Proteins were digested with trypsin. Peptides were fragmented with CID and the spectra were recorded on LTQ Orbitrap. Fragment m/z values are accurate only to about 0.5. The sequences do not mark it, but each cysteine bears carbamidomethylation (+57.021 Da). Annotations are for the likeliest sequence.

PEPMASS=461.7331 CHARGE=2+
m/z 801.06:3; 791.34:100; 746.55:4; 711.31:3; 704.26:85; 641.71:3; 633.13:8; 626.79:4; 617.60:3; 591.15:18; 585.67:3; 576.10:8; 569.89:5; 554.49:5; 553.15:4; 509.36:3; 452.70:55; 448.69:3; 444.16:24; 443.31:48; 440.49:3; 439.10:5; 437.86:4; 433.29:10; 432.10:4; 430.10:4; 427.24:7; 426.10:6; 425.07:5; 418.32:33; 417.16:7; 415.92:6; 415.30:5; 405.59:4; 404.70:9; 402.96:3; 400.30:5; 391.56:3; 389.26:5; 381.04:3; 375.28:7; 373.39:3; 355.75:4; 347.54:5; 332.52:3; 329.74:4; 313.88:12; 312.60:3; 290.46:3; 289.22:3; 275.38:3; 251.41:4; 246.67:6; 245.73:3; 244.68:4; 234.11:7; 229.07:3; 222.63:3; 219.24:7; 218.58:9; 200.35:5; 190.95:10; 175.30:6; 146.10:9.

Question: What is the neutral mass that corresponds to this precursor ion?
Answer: Multiplying (m/z − 1.00728) by 2 gives a neutral mass of 921.452 Da.

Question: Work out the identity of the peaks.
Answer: 190.95 [a2], 234.11 [y2], 452.70 [precursor-18^2], 576.10 [b5], 591.15 [y5], 704.26 [y6], 791.34 [y7]

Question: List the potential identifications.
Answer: MSLEDISK (0.85)

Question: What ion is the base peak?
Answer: m/z 791.34 is y7: the last 7 residues (SLEDISK), charge 1+.

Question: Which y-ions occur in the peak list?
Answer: y2, y5, y6 and y7.